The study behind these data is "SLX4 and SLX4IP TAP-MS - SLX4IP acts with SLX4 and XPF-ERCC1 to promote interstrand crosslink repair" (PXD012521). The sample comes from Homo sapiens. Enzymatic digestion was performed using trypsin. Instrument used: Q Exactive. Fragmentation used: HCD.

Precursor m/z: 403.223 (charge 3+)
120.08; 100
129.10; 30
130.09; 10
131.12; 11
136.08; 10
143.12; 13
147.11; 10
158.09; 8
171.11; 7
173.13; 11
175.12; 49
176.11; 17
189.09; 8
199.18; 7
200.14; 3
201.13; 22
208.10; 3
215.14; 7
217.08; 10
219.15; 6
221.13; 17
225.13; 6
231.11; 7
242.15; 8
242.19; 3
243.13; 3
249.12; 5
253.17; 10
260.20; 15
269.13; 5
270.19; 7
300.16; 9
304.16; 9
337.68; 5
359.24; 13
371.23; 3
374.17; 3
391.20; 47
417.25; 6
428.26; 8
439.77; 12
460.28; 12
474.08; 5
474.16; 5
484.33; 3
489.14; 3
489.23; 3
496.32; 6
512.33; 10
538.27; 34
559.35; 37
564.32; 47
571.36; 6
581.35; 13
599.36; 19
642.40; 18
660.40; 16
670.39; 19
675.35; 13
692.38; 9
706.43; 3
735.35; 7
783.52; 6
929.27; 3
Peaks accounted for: 120.08 (imm(F)); 158.09 (y1-NH3); 175.12 (y1); 253.17 (b2-NH3); 270.19 (b2); 304.16 (y2); 374.17 (y3-NH3); 391.20 (y3); 484.33 (a4); 512.33 (b4); 538.27 (y4); 571.36 (a5); 581.35 (b5-H2O); 599.36 (b5); 642.40 (a6); 670.39 (b6)
Leading candidate: LRLESAFSER, probability 99%
Elemental formula: C52H86N16O17
Monoisotopic mass: 1206.6357 Da
Protein: Structure-specific endonuclease subunit SLX4 (SLX4, Q8IY92)
Protein positions: 441-450
Observed mass: 1206.647 Da
Peptide ends: one end was not made by the enzyme
Stretches of unproven order: L1-R2, L3-E4